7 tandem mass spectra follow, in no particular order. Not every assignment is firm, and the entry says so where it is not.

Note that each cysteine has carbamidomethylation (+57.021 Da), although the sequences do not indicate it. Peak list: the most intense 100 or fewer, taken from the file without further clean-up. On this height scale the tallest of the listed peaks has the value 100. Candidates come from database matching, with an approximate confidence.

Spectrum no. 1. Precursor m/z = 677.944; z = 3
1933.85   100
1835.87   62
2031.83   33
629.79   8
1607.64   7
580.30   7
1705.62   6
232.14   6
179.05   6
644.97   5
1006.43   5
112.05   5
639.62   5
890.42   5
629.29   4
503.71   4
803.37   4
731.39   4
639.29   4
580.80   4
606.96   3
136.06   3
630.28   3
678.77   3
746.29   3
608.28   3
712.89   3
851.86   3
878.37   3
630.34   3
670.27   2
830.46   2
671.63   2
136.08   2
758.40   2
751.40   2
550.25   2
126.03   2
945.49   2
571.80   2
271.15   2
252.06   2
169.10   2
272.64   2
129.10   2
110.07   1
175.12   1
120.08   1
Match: NRPVYTVDS(+79.97)YDS(+79.97)KDGR - 0.45 / NRPVYTVDSY(+79.97)DS(+79.97)KDGR - 0.40 / NRPVYTVDS(+79.97)Y(+79.97)DSKDGR - 0.05
From protein: EF-hand domain-containing protein (A0A913X465)
Fragment matches, taking the likeliest candidate: 136.08 = Imm-Y, 175.12 = y1, 232.14 = y2, 271.15 = b2, 272.64 = y5-H3PO4++, 630.34 = b5, 731.39 = b6, 830.46 = b7, 851.86 = b14-H3PO4++, 945.49 = b8, 2031.83 = prec

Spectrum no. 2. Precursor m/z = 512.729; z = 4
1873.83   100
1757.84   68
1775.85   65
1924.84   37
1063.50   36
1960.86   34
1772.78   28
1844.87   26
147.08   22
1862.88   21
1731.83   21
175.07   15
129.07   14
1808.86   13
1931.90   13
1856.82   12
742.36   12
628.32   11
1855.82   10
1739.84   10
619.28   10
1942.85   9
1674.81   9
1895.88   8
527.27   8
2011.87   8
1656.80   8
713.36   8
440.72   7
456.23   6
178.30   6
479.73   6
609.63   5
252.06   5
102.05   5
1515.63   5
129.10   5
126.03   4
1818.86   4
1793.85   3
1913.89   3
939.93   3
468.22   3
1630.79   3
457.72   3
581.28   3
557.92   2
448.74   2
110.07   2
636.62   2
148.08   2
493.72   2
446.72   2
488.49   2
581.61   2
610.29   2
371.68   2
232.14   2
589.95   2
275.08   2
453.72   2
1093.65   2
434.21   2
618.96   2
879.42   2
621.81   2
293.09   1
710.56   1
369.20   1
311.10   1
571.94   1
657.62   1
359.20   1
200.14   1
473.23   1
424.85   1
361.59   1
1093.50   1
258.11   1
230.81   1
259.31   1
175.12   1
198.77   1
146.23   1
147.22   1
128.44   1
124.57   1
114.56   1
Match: SSTTRPSTS(+79.97)PSHNTASHGR - 0.70 / SSTTRPS(+79.97)TSPSHNTASHGR - 0.15 / SSTTRPST(+79.97)SPSHNTASHGR - 0.05
Fragment matches, taking the likeliest candidate: 110.07 = Imm-H, 147.08 = a2, 148.08 = a2 iso1, 175.07 = b2, 175.12 = y1, 232.14 = y2, 258.11 = b3-H2O, 359.20 = int TTR, 369.20 = y3, 371.68 = y7++, 456.23 = y4, 527.27 = y5, 557.92 = y15+++, 628.32 = y6, 742.36 = y7, 879.42 = y8, 1063.50 = y10, 1515.63 = y14, 1674.81 = y16-H3PO4, 1772.78 = y16, 1775.85 = y17-H3PO4, 1855.82 = y17-H2O, 1856.82 = y17-H2O iso1, 1862.88 = y18-H3PO4, 1873.83 = y17, 1942.85 = y18-H2O, 1960.86 = y18

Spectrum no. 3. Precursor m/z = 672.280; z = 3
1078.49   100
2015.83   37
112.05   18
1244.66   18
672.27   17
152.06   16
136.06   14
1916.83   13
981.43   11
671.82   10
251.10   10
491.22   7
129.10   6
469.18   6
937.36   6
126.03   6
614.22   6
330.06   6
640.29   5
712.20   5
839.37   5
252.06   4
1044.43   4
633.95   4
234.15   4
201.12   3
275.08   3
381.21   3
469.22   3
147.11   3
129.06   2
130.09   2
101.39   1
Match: DYEHS(+79.97)PKPPEGGEMFSK - 0.90
Modifications: phosphorylation on S5 | Molecular formula: C85H124N21O32PS | Bonds covered: 6 of 16 | From protein: Protein kinase domain-containing protein (A0A913WWU9)
Fragment matches: 129.10 = y1-H2O, 130.09 = y1-NH3, 147.11 = y1, 234.15 = y2, 251.10 = a2, 381.21 = y3, 469.18 = b7++, 491.22 = y9++, 614.22 = b5-H3PO4, 712.20 = b5, 839.37 = b7-H3PO4, 937.36 = b7, 981.43 = y9, 1078.49 = y10

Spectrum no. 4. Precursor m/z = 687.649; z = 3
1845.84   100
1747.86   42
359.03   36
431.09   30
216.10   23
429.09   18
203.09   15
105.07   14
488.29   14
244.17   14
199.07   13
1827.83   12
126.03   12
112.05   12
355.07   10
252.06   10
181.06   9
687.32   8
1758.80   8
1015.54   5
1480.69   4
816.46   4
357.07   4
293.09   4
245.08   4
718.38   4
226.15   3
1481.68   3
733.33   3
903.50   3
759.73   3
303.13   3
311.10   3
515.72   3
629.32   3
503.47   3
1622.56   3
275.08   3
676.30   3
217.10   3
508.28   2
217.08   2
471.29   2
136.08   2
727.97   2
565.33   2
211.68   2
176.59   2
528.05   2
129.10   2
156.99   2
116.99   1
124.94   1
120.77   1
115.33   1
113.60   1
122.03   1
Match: SQSSGFRES(+79.97)PSLTEPFPK - 0.75 / SQSS(+79.97)GFRESPSLTEPFPK - 0.15
Fragment matches, taking the likeliest candidate: 129.10 = y1-H2O, 199.07 = b2-NH3, 216.10 = b2, 217.10 = b2 iso1, 226.15 = y2-H2O, 244.17 = y2, 303.13 = b3, 488.29 = y4, 508.28 = y9++, 718.38 = y6, 733.33 = b7-NH3, 1015.54 = y9, 1747.86 = y16-H3PO4, 1758.80 = y15, 1827.83 = y16-H2O, 1845.84 = y16

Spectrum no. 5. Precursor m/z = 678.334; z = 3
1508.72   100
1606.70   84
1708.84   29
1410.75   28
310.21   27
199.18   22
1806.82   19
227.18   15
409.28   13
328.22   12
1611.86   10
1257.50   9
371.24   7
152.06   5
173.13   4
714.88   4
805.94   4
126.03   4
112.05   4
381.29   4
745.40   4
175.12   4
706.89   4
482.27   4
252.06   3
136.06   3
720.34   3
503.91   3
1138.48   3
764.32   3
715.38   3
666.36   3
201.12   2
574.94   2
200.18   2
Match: IITVPVERPPS(+79.97)PES(+79.97)PVR - 0.85 / something else - 0.15
Modifications: phosphorylation on S11 and phosphorylation on S14 | Molecular formula: C84H143N23O31P2 | Bonds covered: 5 of 16 | From protein: USP6 N-terminal-like protein (A0A913XDH8)
Fragment matches: 173.13 = int TV-CO, 175.12 = y1, 199.18 = a2, 200.18 = a2 iso1, 201.12 = int TV, 227.18 = b2, 310.21 = b3-H2O, 328.22 = b3, 371.24 = y3, 409.28 = b4-H2O, 482.27 = int PVER, 1508.72 = y13-H3PO4, 1606.70 = y13, 1708.84 = y15-H3PO4, 1806.82 = y15

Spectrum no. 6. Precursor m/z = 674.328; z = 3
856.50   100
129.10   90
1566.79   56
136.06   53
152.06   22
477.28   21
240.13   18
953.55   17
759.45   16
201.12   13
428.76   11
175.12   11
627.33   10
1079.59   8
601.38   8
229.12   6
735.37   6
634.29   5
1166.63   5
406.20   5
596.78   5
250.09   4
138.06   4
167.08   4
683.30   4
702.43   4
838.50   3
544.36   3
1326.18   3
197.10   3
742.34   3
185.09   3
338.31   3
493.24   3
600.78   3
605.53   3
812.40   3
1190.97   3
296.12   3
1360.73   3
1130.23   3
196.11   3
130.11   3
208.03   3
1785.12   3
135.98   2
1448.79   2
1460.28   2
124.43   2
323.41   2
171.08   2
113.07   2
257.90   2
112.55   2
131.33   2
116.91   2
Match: VEKPSESSGS(+79.97)PPGTGLQKR - 0.90 / VEKPSESS(+79.97)GSPPGTGLQKR - 0.05
Modifications: phosphorylation on S10 | Molecular formula: C81H138N25O33P | Bonds covered: 8 of 18
Fragment matches, taking the likeliest candidate: 167.08 = int PS-H2O, 175.12 = y1, 185.09 = int PS, 201.12 = a2, 229.12 = b2, 428.76 = y8++, 477.28 = y9++, 544.36 = y4, 601.38 = y5, 627.33 = y13-H3PO4++, 702.43 = y6, 735.37 = y15-H3PO4++, 759.45 = y7, 838.50 = y8-H2O, 856.50 = y8, 953.55 = y9, 1079.59 = y11-H3PO4, 1166.63 = y12-H3PO4, 1566.79 = y16-H3PO4

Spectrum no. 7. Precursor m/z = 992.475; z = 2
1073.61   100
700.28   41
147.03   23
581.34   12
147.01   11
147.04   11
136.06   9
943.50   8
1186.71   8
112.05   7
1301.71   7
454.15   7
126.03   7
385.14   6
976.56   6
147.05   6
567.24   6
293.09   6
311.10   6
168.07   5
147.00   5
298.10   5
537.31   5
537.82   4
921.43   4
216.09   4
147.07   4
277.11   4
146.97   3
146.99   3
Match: (+42.01)-AS(+79.97)DSSLDLPPLGQPHLSK - 0.45 / (+42.01)-ASDS(+79.97)SLDLPPLGQPHLSK - 0.40 / something else - 0.15
From protein: protein-synthesizing GTPase (A0A913WXN8)
Fragment matches, taking the likeliest candidate: 298.10 = b3-H3PO4, 385.14 = b4-H3PO4, 537.31 = y10++, 581.34 = y5, 700.28 = b7-H3PO4, 943.50 = prec-H3PO4++, 976.56 = y9, 1073.61 = y10, 1186.71 = y11, 1301.71 = y12

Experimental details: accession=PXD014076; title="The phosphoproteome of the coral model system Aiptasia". Sample from Exaiptasia diaphana. Peptides were generated by digestion with trypsin. Where isotope peaks gave a fragment's charge, it was converted to its singly charged m/z.